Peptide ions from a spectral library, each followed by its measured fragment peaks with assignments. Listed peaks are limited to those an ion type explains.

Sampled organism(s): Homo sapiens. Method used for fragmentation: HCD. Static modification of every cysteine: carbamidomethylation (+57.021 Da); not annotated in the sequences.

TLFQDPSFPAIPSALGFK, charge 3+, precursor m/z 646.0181
187.145(53) = a2
197.130(13) = b2-H2O
215.141(42) = b2
238.120(12) = internal PSA-H2O
256.131(15) = internal PSA
294.183(5) = y2
351.204(16) = y3
360.210(15) = y7 2+
391.161(18) = internal FQD
426.238(5) = internal PSALG
464.290(9) = y4
535.327(9) = y5
605.296(12) = b5
622.362(16) = y6
701.396(5) = y7-H2O
719.412(100) = y7
832.494(14) = y8
936.448(14) = b8
1000.597(16) = y10
Estimated confidence: 99%

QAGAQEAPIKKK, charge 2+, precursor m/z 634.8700
129.066(5) = internal AG
129.102(27) = y1-H2O
130.087(6) = y1-NH3
147.113(12) = y1
172.108(9) = a2
182.092(4) = b2-H2O
183.076(4) = b2-NH3
200.103(12) = b2
211.143(4) = internal PI
240.098(11) = b3-NH3
257.123(7) = b3
257.197(12) = y2-H2O
258.107(4) = internal QE
275.208(15) = y2
310.149(4) = b4-H2O
311.134(17) = b4-NH3
328.161(9) = b4
329.145(4) = internal AQE
339.239(11) = internal PIK
403.302(8) = y3
439.191(12) = b5-NH3
462.780(4) = y8-NH3 2+
467.334(6) = internal PIKK
535.321(8) = y10 2+
552.811(8) = b11-H2O 2+
561.814(3) = b11 2+
567.252(6) = b6-H2O
568.236(13) = b6-NH3
570.842(9) = y11 2+
613.438(23) = y5
625.864(66) = precursor-H2O 2+
626.357(100) = precursor-NH3 2+
638.288(7) = b7-H2O
639.277(5) = b7-NH3
684.474(17) = y6
813.517(14) = y7
848.422(6) = b9-H2O
924.551(8) = y8-NH3
976.525(7) = b10-H2O
1069.635(19) = y10
1105.601(5) = b11-NH3
1123.635(3) = y11-NH3
Estimated confidence: 99%

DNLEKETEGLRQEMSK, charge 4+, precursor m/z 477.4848
101.071(13) = imm Q
102.055(36) = imm E
129.102(100) = y1-H2O
130.086(25) = y1-NH3
147.113(35) = y1
202.082(14) = a2
212.066(14) = b2-H2O
213.050(13) = b2-NH3
230.077(42) = b2
234.145(35) = y2
365.185(12) = y3
455.175(10) = b4-NH3
474.750(78) = y8 2+
479.245(14) = y12 3+
530.266(17) = y9-H2O 2+
539.272(35) = y9 2+
559.954(13) = y14 3+
589.795(32) = y10 2+
645.311(13) = y11-H2O 2+
645.812(14) = y11-H2O 2+ isotope
654.316(36) = y11 2+
712.313(11) = b6-NH3
718.366(21) = y12 2+
718.866(22) = y12 2+ isotope
Estimated confidence: 99%